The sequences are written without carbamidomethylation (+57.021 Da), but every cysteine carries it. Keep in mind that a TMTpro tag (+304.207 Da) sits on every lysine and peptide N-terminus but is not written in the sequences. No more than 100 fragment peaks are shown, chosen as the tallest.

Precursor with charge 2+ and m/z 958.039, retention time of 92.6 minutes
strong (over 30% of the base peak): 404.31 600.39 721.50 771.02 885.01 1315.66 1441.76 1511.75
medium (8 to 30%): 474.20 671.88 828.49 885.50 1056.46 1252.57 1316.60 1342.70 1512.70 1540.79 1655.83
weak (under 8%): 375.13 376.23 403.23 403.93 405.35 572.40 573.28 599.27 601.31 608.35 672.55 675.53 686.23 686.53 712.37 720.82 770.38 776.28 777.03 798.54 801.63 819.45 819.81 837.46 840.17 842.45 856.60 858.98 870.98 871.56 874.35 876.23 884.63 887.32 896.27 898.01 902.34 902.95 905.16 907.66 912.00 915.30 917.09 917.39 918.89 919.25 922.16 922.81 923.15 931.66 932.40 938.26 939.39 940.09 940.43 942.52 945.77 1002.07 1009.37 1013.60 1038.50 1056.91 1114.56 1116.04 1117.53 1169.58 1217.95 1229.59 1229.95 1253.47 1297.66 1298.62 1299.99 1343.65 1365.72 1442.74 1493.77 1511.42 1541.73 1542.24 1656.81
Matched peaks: 375.13 y3; 474.20 y4; 573.28 y5; 902.34 y8; 1117.53 y11; 1315.66 y13; 1511.75 y15; 404.31 b1; 600.39 b3; 798.54 b5; 942.52 b7; 1013.60 b8; 1114.56 b9; 1229.59 b10; 1342.70 b11; 1441.76 b12; 1540.79 b13; 1655.83 b14; 885.50 y8-NH3; 1297.66 y13-H2O; 1493.77 y15-H2O; 837.46 b6-H2O; 572.40 a3; 405.35 b1 13C; 601.31 b3 13C; 1316.60 y13 13C; 1343.65 b11 13C; 1442.74 b12 13C; 1512.70 y15 13C; 1541.73 b13 13C; 1656.81 b14 13C
Assignment: VPVPTGSATDLVVDLQ
Estimated confidence: 99%
Mods: only the fixed ones; Formula: C79[13C]7H144N18[15N]2O28; Intensity explained: 50%; Backbone bonds with an ion: 11 of 15; Source protein: NAD-dependent glyceraldehyde-3-phosphate dehydrogenase (KY5_1871c, A0A291Q5A1); Protein positions: 235-250; Protein's organism: Streptomyces formicae; Observed mass: 1914.063 Da; Order not fixed by the main ion series: P2-V3, P4-T5, G6-S7, L15-Q16

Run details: The sample originates from Streptomyces formicae. Sample details: material: whole-cell biomass; medium: SFM agar; time: 5 days growth. Protease for the digest: trypsin. Spectra from Orbitrap Eclipse, fragmentation method CID. Fragment masses are of low resolution, good to about 0.5 m/z.